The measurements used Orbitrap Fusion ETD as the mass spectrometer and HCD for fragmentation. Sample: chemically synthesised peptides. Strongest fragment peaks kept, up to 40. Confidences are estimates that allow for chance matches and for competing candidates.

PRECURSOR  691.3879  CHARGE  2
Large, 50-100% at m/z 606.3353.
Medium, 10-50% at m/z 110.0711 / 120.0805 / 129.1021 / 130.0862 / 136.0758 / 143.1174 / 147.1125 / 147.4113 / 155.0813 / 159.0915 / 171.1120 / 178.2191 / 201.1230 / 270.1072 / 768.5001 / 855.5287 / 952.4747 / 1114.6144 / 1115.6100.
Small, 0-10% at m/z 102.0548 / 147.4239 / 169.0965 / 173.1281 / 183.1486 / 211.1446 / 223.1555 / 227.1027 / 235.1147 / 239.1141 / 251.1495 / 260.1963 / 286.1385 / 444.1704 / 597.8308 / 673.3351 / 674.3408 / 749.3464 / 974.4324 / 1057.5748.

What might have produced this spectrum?
GLPGDSSPLQVAIK
Estimated probability: 0.99
Runners-up: none

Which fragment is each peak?
147.11	y1
260.20	y2
768.50	y7
855.53	y8
1057.57	y10
1114.61	y11
606.34	y12^2+
171.11	b2
952.47	b10
129.10	y1-H2O
130.09	y1-NH3
597.83	y12-NH3^2+
143.12	a2
155.08	int(PG)
183.15	int(LP-CO)
211.14	int(LP)
270.11	int(PGD)
444.17	int(PGDSS)
1115.61	y11 13C

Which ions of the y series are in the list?
y1, y2, y7, y8, y10, y11 and y12.

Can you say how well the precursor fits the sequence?
The calculated m/z equals 691.3879; accordingly, the error equals 0.0 ppm.

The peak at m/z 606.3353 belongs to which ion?
m/z 606.3353 = y12^2+; the last 12 residues (PGDSSPLQVAIK), charge 2+.